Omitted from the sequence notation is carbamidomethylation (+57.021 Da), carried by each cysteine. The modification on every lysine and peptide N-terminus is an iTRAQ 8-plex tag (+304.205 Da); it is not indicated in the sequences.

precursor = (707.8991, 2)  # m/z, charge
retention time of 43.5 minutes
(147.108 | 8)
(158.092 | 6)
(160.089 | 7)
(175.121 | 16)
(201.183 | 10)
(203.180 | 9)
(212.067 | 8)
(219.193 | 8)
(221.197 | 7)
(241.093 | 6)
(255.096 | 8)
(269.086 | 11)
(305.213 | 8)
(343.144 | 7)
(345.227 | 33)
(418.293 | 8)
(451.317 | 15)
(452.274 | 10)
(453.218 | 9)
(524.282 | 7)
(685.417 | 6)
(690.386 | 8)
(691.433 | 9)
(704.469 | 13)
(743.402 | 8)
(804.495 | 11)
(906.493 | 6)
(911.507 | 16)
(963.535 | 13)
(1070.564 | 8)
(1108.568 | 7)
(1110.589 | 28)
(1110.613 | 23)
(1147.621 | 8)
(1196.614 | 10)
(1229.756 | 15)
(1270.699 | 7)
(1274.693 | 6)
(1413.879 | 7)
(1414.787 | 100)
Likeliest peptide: FGAYIVDGLR
Chance of being right: 99%
PTMs: only the fixed ones
Chemical formula: C59[13C]7H103N16[15N]O17
Monoisotopic mass: 1413.7923 Da
Explained intensity: 21%
Order not fixed by the main ion series: A3-Y4, I5-D7, G8-L9
Peak annotations: 345.227 y3, 175.121 y1, 963.535 y9, 452.274 b1, 743.402 b4, 305.213 whole tag, 1070.564 b7, 906.493 y8, 158.092 y1-NH3

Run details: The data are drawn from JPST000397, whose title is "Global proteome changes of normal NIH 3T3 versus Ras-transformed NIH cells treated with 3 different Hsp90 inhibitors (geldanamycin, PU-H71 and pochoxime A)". Organism: Mus musculus. The sample: material: cultured fibroblast cells; time: 24 h treatment; medium: DMEM with 10% fetal bovine serum; mixed in run: normal NIH-3T3 and Ras-transformed NIH-3T3 cells treated with vehicle (DMSO), geldanamycin, PU-H71 or pochoxime A. Proteolytic enzyme: trypsin. Acquisition was done on TripleTOF 5600.